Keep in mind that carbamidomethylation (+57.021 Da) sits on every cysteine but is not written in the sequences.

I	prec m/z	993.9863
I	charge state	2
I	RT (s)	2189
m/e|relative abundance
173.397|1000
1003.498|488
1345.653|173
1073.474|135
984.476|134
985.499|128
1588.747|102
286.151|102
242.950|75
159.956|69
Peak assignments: 1003.498 -> y9 | 1345.653 -> y13 | 1588.747 -> y15 +DQ | 286.151 -> b2 +WV | 984.476 -> b9 | 985.499 -> y9-H2O
Rank 1: WVLDQGGEVPSEVDDITK
Conf.: 60%
Measured neutral mass: 1985.958 Da

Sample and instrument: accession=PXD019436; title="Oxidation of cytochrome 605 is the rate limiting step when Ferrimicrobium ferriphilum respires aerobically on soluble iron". The sample was prepared from Ferrimicrobium acidiphilum DSM 19497. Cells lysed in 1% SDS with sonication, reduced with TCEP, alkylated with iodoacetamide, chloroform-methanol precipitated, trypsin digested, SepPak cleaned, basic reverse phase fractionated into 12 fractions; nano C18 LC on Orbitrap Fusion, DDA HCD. Conditions of this sample: run type: fraction series; strain: DSM 19497; material: cells; fraction: basic reverse phase fraction 07. The protein sample was treated with trypsin for digestion. How were the spectra acquired? On Orbitrap Fusion, using HCD.